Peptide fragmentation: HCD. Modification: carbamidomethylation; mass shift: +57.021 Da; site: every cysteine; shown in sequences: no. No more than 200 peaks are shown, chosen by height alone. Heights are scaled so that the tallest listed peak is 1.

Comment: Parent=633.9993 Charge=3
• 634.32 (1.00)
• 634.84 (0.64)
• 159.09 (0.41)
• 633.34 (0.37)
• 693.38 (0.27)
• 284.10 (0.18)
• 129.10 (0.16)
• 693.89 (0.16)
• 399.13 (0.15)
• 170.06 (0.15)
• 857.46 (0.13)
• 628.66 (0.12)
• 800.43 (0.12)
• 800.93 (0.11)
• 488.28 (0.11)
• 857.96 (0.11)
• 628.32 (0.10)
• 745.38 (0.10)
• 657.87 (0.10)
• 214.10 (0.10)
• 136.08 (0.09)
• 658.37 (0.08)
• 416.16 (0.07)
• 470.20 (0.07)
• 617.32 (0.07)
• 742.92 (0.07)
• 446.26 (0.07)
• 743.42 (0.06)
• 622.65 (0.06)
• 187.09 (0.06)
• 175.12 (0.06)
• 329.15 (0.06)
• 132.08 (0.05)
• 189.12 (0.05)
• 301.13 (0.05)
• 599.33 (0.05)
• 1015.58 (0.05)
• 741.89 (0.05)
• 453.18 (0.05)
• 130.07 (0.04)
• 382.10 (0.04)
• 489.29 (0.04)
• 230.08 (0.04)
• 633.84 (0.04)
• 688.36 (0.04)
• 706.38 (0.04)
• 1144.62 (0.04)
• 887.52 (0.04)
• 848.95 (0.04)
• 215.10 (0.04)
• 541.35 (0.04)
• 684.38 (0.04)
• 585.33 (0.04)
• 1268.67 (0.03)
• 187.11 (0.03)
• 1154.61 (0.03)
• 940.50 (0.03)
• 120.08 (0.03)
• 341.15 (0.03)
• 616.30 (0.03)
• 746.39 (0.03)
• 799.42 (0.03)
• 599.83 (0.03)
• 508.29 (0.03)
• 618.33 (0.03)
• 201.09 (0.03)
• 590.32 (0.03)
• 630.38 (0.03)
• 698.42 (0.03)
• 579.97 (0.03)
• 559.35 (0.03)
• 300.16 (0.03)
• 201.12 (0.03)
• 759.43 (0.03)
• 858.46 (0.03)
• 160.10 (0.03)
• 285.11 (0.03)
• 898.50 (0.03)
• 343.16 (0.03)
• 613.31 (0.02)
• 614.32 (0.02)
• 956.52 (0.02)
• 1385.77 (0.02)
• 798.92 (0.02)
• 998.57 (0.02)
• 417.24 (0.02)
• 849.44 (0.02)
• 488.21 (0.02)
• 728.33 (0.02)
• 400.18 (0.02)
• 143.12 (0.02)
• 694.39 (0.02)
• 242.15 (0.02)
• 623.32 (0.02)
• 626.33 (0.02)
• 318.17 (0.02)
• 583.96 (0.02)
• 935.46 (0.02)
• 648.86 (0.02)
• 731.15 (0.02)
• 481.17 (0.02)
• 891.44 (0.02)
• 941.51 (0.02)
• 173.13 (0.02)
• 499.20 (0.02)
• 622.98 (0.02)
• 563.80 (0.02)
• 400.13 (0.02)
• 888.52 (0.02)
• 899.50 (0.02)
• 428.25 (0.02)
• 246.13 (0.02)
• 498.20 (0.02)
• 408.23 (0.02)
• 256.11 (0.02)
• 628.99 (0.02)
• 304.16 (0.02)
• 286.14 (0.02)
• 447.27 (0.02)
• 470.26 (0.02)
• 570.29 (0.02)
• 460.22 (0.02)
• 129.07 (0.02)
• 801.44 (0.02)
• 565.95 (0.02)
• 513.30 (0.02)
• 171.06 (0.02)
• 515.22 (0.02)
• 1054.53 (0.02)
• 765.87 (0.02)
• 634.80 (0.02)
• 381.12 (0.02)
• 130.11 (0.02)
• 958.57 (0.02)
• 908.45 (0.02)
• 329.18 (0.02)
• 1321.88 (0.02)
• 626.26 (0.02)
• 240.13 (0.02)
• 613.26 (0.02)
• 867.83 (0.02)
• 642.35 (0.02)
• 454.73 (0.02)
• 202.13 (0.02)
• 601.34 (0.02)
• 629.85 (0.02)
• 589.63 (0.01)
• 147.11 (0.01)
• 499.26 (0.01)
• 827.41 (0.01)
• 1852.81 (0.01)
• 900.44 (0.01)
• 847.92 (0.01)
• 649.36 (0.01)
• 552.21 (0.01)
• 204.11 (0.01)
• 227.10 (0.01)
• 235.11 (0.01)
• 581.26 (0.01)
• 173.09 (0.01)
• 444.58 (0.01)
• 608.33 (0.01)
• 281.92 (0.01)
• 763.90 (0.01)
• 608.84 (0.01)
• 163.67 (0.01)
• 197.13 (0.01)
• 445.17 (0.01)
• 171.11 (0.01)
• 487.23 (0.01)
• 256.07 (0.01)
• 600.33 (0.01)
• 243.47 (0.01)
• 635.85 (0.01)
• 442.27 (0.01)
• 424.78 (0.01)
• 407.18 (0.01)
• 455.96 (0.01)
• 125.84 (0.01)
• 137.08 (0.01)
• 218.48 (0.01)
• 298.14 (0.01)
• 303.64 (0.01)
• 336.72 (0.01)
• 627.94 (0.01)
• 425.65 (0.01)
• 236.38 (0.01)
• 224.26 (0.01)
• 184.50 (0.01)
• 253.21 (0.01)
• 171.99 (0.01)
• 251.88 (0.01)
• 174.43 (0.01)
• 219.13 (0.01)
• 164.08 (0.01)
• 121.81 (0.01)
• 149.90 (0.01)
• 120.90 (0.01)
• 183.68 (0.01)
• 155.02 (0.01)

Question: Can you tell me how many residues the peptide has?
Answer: The peptide has 18 residues.

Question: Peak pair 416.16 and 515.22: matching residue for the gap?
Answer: The observed gap, 99.06, agrees with the residue mass of valine (V), 99.07.

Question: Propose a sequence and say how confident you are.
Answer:
1) WNDVAGLEGAKEALKEAV [99%]

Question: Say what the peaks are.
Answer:
129.07 → internal AG
159.09 → imm W
160.10 → imm W M+1
171.11 → y2-H2O+
173.09 → internal EA-CO
187.11 → internal DV-CO
189.12 → y2+
201.09 → internal EA
215.10 → internal DV
230.08 → internal ND
242.15 → internal AGL
284.10 → b2-NH3+
285.11 → b2-NH3+ M+1
286.14 → internal DVA
300.16 → y3-H2O+
301.13 → b2+
318.17 → y3+
329.15 → internal NDV
329.18 → internal AKE
343.16 → internal DVAG
399.13 → b3-NH3+
400.13 → b3-NH3+ M+1
400.18 → internal NDVA
416.16 → b3+
428.25 → y4-H2O+
442.27 → internal KEAL
446.26 → y4+
447.27 → y4+ M+1
487.23 → a4+
498.20 → b4-NH3+
508.29 → y10++
515.22 → b4+
559.35 → y5+
563.80 → y11-H2O++
626.26 → b6-NH3+
628.32 → parent-NH3+++
628.66 → parent-NH3+++ M+1
628.99 → parent-NH3+++ M+2
630.38 → y6+
648.86 → y13-H2O++
649.36 → y13-H2O++ M+1
657.87 → y13++
658.37 → y13++ M+1
684.38 → y14-H2O++
693.38 → y14++
693.89 → y14++ M+1
694.39 → y14++ M+2
742.92 → y15++
743.42 → y15++ M+1
759.43 → y7+
800.43 → y16++
800.93 → y16++ M+1
801.44 → y16++ M+2
847.92 → b16-NH3++
848.95 → y17-NH3++
849.44 → y17-NH3++ M+1
857.46 → y17++
857.96 → y17++ M+1
858.46 → y17++ M+2
887.52 → y8+
888.52 → y8+ M+1
958.57 → y9+
1015.58 → y10+
1144.62 → y11+
1385.77 → y14+

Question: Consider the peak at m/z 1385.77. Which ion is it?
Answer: The ion y14+ accounts for m/z 1385.77: the last 14 residues (AGLEGAKEALKEAV), charge 1+.

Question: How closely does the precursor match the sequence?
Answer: The theoretical value, m/z 633.9985, yields a relative error of +1.2 ppm.

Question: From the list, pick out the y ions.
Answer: y2, y3, y4, y5, y6, y7, y8, y9, y10, y11, y13, y14, y15, y16 and y17.

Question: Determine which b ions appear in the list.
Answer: b2, b3 and b4.